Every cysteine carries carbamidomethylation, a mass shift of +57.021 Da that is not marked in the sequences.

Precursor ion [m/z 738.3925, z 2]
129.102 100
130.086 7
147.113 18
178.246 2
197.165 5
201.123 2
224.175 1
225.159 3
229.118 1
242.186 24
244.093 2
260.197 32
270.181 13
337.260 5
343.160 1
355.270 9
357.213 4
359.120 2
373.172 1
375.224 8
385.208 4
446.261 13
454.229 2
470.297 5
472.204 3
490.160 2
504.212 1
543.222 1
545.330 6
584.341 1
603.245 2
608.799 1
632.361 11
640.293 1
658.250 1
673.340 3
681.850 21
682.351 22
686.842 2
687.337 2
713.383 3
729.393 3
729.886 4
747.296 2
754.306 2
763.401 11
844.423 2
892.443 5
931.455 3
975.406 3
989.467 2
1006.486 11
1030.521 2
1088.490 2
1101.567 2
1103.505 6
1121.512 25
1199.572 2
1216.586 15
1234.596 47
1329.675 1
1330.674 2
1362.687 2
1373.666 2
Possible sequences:
  IKLDNEMSVADLK, almost certain, 99%
Modified residues: none; Formula: C63H110N16O22S; Calculated mass: 1474.7701 Da; Matched intensity: 90%; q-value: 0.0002; Observed mass: 1474.770 Da; Stretches of unproven order: none
Peak identities:
129.102 100 y1-18
130.086 7 y1-17
147.113 18 y1
178.246 2 ?
197.165 5 ?
201.123 2 internal-LD-28
224.175 1 b2-18
225.159 3 b2-17
229.118 1 internal-LD
242.186 24 b2
244.093 2 internal-NE
260.197 32 y2
270.181 13 ?
337.260 5 b3-18
343.160 1 internal-LDN
355.270 9 b3
357.213 4 y3-18
359.120 2 internal-DNE
373.172 1 internal-SVAD
375.224 8 y3
385.208 4 ?
446.261 13 y4
454.229 2 ?
470.297 5 b4
472.204 3 internal-LDNE
490.160 2 internal-DNEM
504.212 1 ?
543.222 1 ?
545.330 6 y5
584.341 1 b5
603.245 2 ?
608.799 1 b11^2
632.361 11 y6
640.293 1 ?
658.250 1 ?
673.340 3 y12-17^2
681.850 21 y12^2
682.351 22 y12^2 iso1
686.842 2 ?
687.337 2 ?
713.383 3 b6
729.393 3 precursor-18^2
729.886 4 ?
747.296 2 ?
754.306 2 ?
763.401 11 y7
844.423 2 b7
892.443 5 y8
931.455 3 b8
975.406 3 ?
989.467 2 y9-17
1006.486 11 y9
1030.521 2 b9
1088.490 2 ?
1101.567 2 b10
1103.505 6 y10-18
1121.512 25 y10
1199.572 2 ?
1216.586 15 b11
1234.596 47 y11
1329.675 1 b12
1330.674 2 b12 iso1
1362.687 2 y12
1373.666 2 ?

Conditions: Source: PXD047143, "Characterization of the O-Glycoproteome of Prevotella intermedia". organism=Prevotella intermedia ATCC 25611 = DSM 20706. Conditions of this sample: strain: ATCC 25611. The protease here was trypsin. Instrument for these spectra: Orbitrap Fusion Lumos.